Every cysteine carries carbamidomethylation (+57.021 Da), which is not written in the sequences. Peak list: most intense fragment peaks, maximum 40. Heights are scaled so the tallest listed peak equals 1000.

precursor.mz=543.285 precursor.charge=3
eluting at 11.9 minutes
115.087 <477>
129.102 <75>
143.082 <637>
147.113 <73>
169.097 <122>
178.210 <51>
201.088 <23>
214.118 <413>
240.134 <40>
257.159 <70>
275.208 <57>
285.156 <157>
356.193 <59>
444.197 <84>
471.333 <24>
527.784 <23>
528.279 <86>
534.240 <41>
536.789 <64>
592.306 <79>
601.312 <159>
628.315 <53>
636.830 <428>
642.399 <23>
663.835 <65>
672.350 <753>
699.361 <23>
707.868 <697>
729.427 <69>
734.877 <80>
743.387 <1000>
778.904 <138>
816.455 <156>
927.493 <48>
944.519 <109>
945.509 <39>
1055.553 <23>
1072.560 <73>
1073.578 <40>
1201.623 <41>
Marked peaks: 147.113: y1, 275.208: y2, 471.333: y4, 642.399: y6, 729.427: y7, 816.455: y8, 944.519: y9, 536.789: y10^2, 1201.623: y11, 601.312: y11^2, 636.830: y12^2, 672.350: y13^2, 707.868: y14^2, 743.387: y15^2, 778.904: y16^2, 143.082: b2, 214.118: b3, 285.156: b4, 356.193: b5, 129.102: y1-H2O, 927.493: y9-NH3, 1055.553: y10-NH3, 527.784: y10-H2O^2, 528.279: y10-NH3^2, 592.306: y11-H2O^2, 628.315: y12-NH3^2, 663.835: y13-NH3^2, 699.361: y14-NH3^2, 734.877: y15-NH3^2, 115.087: a2, 257.159: a4, 201.088: int. AE, 945.509: y9 iso1
Proposed peptides:
1) AAAAAAEQQSSNGPVKK 99%
PTMs: none
Theoretical neutral mass: 1626.8325 Da
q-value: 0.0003
Specificity: one end was not made by the enzyme
Stretches of unproven order: N12-G13, P14-V15

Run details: Sample details: run type: standard; material: synthetic tryptic peptide pool. The peptide ions were fragmented by HCD; the mass spectrometer was Orbitrap Fusion ETD. Origin: chemical peptide synthesis.